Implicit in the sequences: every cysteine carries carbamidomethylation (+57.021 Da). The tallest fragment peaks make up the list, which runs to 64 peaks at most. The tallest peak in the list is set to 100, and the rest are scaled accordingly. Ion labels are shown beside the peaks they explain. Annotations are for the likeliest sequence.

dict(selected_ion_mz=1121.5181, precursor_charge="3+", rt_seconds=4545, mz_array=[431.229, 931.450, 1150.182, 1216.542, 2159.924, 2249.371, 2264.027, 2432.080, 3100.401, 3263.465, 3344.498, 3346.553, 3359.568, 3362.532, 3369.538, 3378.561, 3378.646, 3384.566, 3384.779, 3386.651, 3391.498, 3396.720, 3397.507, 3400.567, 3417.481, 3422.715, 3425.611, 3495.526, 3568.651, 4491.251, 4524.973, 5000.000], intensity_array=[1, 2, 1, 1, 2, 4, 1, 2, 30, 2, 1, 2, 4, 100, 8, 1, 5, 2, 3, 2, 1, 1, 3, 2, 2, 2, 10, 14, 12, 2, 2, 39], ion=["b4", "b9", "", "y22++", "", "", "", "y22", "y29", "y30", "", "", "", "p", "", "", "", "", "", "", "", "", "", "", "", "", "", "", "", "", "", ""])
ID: VYPAGTDQVGLTGDSPYHIM[Oxidation]FGPDICGYSTK
Confidence: 60%

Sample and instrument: The material is from Adineta vaga. Experimental condition: material: whole animal soluble protein extract. Digested with trypsin. Which instrument? timsTOF Pro.